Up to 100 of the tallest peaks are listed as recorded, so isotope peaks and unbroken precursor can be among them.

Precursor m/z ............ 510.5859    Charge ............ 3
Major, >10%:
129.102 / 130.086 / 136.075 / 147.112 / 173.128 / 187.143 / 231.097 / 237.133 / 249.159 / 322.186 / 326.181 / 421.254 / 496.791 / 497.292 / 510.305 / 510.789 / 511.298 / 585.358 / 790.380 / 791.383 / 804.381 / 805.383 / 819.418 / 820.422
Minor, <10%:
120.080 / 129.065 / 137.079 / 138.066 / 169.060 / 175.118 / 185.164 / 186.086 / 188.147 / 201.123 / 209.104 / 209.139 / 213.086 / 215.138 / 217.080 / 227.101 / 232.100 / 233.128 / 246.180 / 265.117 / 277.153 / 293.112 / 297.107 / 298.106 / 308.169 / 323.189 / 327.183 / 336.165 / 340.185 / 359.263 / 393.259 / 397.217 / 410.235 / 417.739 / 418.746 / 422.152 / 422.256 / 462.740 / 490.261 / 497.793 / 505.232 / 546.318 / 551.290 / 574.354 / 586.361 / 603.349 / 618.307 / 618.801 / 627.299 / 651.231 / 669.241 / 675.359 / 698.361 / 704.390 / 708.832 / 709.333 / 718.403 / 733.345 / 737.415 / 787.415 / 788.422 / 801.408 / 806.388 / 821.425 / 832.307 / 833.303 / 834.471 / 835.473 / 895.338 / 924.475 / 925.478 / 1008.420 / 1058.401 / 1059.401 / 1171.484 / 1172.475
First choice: IYEEAHSN[Deamidated]PELVK (98%)
PTMs: deamidation on N8 | Formula: C68H104N16O24 | Theoretical neutral mass: 1528.7409 Da | Precursor mass error: -3.3 ppm | Intensity explained: 21% | Backbone bonds with an ion: 8 of 12 | Residues the ladder does not order: E3-A5, S7-N8, P9-E10
Fragment matches:
y1-H2O: 129.102
y1-NH3: 130.086
imm. Y: 136.075
imm. Y M+1: 137.079
y1: 147.112
y2: 246.180
a2: 249.159
b2: 277.153
int. PEL: 340.185
y3: 359.263
int. YEE: 422.152
y8²⁺: 462.740
y5: 585.358
y5 M+1: 586.361
y11²⁺: 627.299
y12²⁺: 708.832
y12²⁺ M+1: 709.333
y7: 787.415
y7 M+1: 788.422
y8: 924.475
y8 M+1: 925.478
b10: 1171.484

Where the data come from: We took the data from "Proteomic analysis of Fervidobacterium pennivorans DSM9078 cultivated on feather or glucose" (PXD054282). The specimen is from Fervidobacterium pennivorans DSM 9078. The protease here was trypsin. Note that the instrument was Orbitrap Exploris 480.